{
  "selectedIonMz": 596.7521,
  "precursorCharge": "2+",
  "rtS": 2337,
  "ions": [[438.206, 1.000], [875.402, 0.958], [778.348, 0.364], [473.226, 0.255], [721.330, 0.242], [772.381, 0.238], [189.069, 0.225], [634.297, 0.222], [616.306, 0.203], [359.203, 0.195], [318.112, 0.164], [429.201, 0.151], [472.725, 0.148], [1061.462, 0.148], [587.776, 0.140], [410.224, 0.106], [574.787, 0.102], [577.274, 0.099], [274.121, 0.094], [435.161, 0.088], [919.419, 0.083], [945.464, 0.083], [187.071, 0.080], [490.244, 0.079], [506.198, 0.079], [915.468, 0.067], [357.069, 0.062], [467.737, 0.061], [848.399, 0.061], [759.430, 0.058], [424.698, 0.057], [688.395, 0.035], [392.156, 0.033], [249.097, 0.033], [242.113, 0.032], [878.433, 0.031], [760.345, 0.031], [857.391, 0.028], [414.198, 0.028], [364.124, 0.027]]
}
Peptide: MGQ(+0.98)PGSGSMPSR
Match confidence: 90%
Mods: deamidation on Q3 | Source protein: Ataxin-2 (ATXN2, Q99700) | Taxon: Homo sapiens | Order taken from the database: P10-R12
Ions assigned:
- y9++, 438.206
- y9, 875.402
- y8, 778.348
- y7, 721.330
- b2, 189.069
- y6, 634.297
- y3, 359.203
- b3, 318.112
- y9-H2O++, 429.201
- y11, 1061.462
- y5, 577.274
- GQ(+0.98) internal, 187.071
- y4, 490.244
- PGS internal, 242.113
- y8-H2O, 760.345
- y9-H2O, 857.391

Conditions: The sample was prepared from Homo sapiens. Conditions of this sample: run type: fraction series; material: cell lysate tryptic digest; method: 2D SCX-RP UHPLC-MS/MS, long gradients; fraction: SCX 20 mM salt step. Proteins were subjected to digestion with trypsin. Fragmentation used: HCD.